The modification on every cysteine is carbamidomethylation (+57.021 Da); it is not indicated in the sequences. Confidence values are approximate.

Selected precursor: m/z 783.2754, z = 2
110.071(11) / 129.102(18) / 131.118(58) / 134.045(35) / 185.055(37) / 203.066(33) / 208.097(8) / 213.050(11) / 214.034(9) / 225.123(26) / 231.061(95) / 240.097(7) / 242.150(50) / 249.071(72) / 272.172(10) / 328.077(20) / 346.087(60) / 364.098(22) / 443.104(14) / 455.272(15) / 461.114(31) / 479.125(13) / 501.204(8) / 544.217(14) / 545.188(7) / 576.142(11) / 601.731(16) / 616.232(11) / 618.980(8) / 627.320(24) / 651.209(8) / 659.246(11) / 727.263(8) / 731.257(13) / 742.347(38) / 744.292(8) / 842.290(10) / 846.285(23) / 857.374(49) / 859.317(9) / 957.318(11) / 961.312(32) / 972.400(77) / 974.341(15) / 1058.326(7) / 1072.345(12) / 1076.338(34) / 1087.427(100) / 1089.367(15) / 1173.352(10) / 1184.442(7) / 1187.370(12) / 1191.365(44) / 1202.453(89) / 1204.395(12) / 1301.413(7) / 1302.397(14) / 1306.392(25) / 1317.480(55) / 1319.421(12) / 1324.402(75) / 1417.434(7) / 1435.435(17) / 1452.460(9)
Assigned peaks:
134.045  y1+
225.123  b2-NH3+
231.061  y2-H2O+
242.150  b2+
249.071  y2+
346.087  y3-H2O+
364.098  y3+
455.272  b4+
461.114  y4-H2O+
479.125  y4+
544.217  b10++
576.142  y5-H2O+
601.731  b11++
627.320  b6+
659.246  b12++
742.347  b7+
857.374  b8+
972.400  b9+
1087.427  b10+
1184.442  b11-H2O+
1202.453  b11+
1306.392  y12-H2O+
1317.480  b12+
1324.402  y12+
1435.435  y13-NH3+
1452.460  y13+
Likeliest peptide: IQGRGDDDDDDDDD
P(correct): 99%
Monoisotopic mass: 1564.5397 Da
Mass error: -2.2 ppm
Share of listed intensity explained: 64%
Backbone bonds with an ion: 11 of 13
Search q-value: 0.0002
Measured neutral mass: 1564.536 Da
Cleavage: one end was not made by the enzyme
Order taken from the database: G3-R4, G5-D6

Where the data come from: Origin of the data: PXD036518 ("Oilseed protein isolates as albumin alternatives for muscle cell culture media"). Sample conditions: organism: Glycine max; material: soybean protein isolate; extract: alkaline extraction, acid precipitation, soluble at pH 7.2, ultrafiltration 3 kDa. The digesting enzyme was trypsin. Acquisition: HCD on Orbitrap Exploris 480.